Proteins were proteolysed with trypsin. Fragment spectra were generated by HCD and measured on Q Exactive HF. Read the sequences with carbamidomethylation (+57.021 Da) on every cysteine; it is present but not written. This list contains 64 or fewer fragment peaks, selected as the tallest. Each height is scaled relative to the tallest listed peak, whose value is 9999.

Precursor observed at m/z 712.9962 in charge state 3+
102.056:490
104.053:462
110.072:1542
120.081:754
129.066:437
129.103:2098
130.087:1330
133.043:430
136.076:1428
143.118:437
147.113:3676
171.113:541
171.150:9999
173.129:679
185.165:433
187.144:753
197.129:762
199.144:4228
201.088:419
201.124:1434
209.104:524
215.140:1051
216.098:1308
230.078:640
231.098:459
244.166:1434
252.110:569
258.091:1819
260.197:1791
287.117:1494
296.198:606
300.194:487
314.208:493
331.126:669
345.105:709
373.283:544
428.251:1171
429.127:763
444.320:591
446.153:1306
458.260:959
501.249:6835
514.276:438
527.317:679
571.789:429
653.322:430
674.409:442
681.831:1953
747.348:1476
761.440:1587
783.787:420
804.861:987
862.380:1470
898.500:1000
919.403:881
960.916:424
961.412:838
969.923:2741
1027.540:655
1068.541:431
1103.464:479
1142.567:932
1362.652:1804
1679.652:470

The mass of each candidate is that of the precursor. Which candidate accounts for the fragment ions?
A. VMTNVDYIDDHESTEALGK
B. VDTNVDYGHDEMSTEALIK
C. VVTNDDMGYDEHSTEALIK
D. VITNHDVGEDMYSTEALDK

C
Matched b and y ions by option: 1 for A, 9 for B, 22 for C and 3 for D.

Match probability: 0.99
Fragment annotation:
Imm-E	102.056
Imm-M	104.053
Imm-H	110.072
y1-18	129.103
y1-17	130.087
Imm-Y	136.076
y1	147.113
a2	171.150
int VT-28	173.129
y3^2	187.144
b2	199.144
int EA	201.088
int VT	201.124
int TN	216.098
int ND	230.078
int TE	231.098
y2	260.197
b3	300.194
int TND	331.126
int NDD	345.105
y3	373.283
y4	444.320
int TNDD	446.153
y9^2	514.276
y10^2	571.789
y11^2	653.322
y6	674.409
y12^2	681.831
y13^2	747.348
y7	761.440
y14^2	804.861
y15^2	862.380
y8	898.500
y16^2	919.403
y17-18^2	960.916
y17-17^2	961.412
y17^2	969.923
y9	1027.540
y10	1142.567
y12	1362.652